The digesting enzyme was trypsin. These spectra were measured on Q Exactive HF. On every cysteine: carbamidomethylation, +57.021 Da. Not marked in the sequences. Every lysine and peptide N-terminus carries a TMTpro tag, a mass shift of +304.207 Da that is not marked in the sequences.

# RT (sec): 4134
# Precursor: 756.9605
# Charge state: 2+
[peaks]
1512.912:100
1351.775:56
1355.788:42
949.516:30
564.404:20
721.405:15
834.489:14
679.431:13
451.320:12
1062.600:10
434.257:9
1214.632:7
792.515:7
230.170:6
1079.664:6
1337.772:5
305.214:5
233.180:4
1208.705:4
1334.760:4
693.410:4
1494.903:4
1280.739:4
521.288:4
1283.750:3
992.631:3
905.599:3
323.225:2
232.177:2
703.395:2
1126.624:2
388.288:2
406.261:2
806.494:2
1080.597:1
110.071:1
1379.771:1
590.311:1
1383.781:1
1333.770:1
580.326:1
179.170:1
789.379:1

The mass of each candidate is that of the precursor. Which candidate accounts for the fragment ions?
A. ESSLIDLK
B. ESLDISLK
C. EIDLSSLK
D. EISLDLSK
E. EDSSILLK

A - ESSLIDLK. Matched b and y ions per candidate: 13 for A, 8 for B, 6 for C, 4 for D and 6 for E.

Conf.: 99%
Peaks accounted for:
  305.214 intact tag
  406.261 a1
  434.257 b1
  451.320 y1
  521.288 b2
  564.404 y2
  580.326 a3
  590.311 b3-H2O
  679.431 y3
  693.410 a4
  703.395 b4-H2O
  721.405 b4
  792.515 y4
  806.494 a5
  834.489 b5
  905.599 y5
  949.516 b6
  992.631 y6
  1062.600 b7
  1079.664 y7
  1512.912 parent